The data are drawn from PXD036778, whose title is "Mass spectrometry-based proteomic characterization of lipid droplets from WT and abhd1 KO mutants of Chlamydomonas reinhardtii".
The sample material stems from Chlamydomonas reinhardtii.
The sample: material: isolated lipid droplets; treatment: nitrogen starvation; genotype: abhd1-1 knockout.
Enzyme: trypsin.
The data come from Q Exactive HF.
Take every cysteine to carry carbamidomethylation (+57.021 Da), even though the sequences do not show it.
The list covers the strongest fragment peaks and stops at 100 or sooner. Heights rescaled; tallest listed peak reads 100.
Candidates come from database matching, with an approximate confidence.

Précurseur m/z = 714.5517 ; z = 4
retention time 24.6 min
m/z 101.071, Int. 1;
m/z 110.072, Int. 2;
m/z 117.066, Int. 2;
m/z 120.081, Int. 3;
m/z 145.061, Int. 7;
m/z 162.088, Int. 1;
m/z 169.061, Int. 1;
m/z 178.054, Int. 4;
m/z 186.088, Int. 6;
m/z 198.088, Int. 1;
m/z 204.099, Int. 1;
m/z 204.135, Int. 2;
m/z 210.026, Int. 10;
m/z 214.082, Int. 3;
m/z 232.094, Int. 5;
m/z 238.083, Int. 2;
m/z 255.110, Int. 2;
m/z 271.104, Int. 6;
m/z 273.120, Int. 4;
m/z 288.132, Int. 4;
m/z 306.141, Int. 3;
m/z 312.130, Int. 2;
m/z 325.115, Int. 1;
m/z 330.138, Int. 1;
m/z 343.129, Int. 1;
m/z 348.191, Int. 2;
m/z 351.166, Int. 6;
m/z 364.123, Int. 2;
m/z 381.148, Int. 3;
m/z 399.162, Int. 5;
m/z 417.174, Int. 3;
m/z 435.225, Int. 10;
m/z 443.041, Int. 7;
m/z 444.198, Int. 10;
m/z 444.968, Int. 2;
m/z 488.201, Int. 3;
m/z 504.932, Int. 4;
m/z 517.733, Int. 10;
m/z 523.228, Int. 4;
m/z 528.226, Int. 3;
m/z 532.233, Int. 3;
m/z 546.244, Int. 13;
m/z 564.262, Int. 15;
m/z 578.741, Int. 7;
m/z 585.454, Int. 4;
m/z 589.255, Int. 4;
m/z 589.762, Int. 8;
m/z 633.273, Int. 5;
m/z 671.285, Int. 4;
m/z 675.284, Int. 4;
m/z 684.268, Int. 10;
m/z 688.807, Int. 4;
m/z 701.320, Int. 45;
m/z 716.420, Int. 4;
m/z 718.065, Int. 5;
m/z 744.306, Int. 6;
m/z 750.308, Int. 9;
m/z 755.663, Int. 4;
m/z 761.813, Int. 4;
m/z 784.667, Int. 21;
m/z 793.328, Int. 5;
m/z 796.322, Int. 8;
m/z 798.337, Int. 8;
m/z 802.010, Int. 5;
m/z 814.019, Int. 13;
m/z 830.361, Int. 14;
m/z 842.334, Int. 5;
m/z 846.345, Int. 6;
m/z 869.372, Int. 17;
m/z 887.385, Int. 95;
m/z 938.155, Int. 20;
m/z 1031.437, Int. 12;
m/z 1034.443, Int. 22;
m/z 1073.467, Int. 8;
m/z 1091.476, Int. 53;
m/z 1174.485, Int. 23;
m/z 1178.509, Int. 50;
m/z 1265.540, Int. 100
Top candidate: SGSGQSSGFGQHGSGSGQSSGFGQ[Deamidated]HESGSGK
How sure: high, 98%
Next best: none found
Mass error: +0.1 ppm | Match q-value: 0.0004 | Protein: Filaggrin-2 (FLG2, Q5D862) | Protein positions: 953-983
Assigned peaks:
y13 1265.540
y9 887.385
y11 1091.476
y12 1178.509
y7 701.320
b13 1174.485
y10 1034.443
y25^3+ 784.667
y9-H2O 869.372
y6 564.262
y8 830.361
y11^2+ 546.244
y10^2+ 517.733
y9^2+ 444.198
y5 435.225
y11-H2O 1073.467
y12^2+ 589.762
b2 145.061
b13-H2O^2+ 578.741
y7^2+ 351.166
GQ internal 186.088
b4-H2O 271.104
b5-H2O 399.162
b3 232.094
y13^2+ 633.273
y24^3+ 755.663
SGQ internal 273.120
b5 417.174
b3-H2O 214.082
y17^3+ 532.233
imm. F 120.081
imm. H 110.072
y2 204.135
SGQ-H2O internal 255.110
y4 348.191
a2 117.066
imm. Q 101.071
a3 204.099